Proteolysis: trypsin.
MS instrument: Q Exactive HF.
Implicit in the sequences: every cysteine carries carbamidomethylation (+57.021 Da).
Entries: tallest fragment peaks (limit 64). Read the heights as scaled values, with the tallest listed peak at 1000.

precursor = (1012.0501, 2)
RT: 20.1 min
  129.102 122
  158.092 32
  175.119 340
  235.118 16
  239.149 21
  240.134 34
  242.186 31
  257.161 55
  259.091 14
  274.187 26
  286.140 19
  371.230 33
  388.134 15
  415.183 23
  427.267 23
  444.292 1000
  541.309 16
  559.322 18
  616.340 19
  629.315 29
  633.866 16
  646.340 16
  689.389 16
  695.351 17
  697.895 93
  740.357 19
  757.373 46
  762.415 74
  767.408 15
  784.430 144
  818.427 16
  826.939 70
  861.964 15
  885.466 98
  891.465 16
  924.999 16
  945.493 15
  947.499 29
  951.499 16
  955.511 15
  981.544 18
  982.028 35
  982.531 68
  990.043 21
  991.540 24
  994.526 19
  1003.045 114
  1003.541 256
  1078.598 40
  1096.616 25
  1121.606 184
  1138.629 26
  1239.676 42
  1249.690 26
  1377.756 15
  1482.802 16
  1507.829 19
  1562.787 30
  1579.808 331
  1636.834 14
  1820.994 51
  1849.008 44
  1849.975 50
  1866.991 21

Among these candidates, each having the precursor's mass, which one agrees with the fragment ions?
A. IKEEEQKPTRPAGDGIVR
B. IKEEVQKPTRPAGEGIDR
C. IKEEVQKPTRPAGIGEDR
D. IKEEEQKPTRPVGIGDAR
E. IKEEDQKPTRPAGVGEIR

A. Totals of matched b and y ions: 24 for A, 10 for B, 10 for C, 18 for D and 9 for E.

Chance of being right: 0.99
Fragment annotation:
  175.119 y1
  274.187 y2
  444.292 y4
  559.322 y5
  616.340 y6
  784.430 y8
  1138.629 y11
  633.866 y12^2
  697.895 y13^2
  762.415 y14^2
  826.939 y15^2
  891.465 y16^2
  955.511 y17^2
  242.186 b2
  371.230 b3
  629.315 b5
  757.373 b6
  885.466 b7
  982.531 b8
  1239.676 b10
  1579.808 b14
  1636.834 b15
  1849.008 b17
  924.999 b17^2
  158.092 y1-NH3
  257.161 y2-NH3
  427.267 y4-NH3
  541.309 y5-H2O
  767.408 y8-NH3
  1121.606 y11-NH3
  1249.690 y12-NH3
  1377.756 y13-NH3
  689.389 y13-NH3^2
  818.427 y15-NH3^2
  740.357 b6-NH3
  1562.787 b14-NH3
  1820.994 a17
  1003.045 precursor-H2O^2
  1003.541 precursor-NH3^2
  259.091 int EE
  286.140 int DGI
  388.134 int EEE